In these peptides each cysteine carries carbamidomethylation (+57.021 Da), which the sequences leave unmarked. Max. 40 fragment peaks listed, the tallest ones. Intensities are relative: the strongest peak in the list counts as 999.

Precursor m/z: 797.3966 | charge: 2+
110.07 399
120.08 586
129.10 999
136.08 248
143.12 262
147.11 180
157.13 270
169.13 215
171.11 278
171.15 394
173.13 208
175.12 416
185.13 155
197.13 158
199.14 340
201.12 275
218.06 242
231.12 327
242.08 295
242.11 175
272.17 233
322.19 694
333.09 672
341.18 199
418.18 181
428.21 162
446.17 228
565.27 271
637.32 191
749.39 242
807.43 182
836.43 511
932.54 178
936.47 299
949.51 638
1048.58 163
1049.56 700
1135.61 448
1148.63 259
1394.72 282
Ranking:
1) GCDLVIEAVFEDVK | 0.99
Elemental formula: C70H112N16O24S | Monoisotopic mass: 1592.7756 Da | Mass error: +1.9 ppm | Intensity explained: 36% | Bond coverage: 8 of 13 | Stretches of unproven order: G1-C2, A8-V9, F10-V13
Peak assignments:
110.07 399 unknown
120.08 586 imm(F)
129.10 999 y1-H2O
136.08 248 unknown
143.12 262 unknown
147.11 180 y1
157.13 270 unknown
169.13 215 unknown
171.11 278 unknown
171.15 394 unknown
173.13 208 unknown
175.12 416 unknown
185.13 155 unknown
197.13 158 unknown
199.14 340 unknown
201.12 275 unknown
218.06 242 b2
231.12 327 unknown
242.08 295 unknown
242.11 175 unknown
272.17 233 unknown
322.19 694 unknown
333.09 672 b3
341.18 199 unknown
418.18 181 a4
428.21 162 unknown
446.17 228 b4
565.27 271 unknown
637.32 191 y5
749.39 242 unknown
807.43 182 y7
836.43 511 unknown
932.54 178 unknown
936.47 299 y8
949.51 638 unknown
1048.58 163 unknown
1049.56 700 y9
1135.61 448 unknown
1148.63 259 y10
1394.72 282 unknown
Probably co-isolated: VVSTASVLSALGADFR (2+, m/z 796.94): y1 175.12, b2 199.14, y2 322.19, y5 565.27, y8 836.43, y9 949.51, y10 1048.58, y11 1135.61, y14 1394.72

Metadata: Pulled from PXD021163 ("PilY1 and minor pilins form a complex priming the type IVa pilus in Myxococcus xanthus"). The sample derives from Myxococcus xanthus DK 1622. Conditions of this sample: strain: DK1622 derivative. Enzyme used for proteolysis: trypsin. Mass spectrometer: Q Exactive.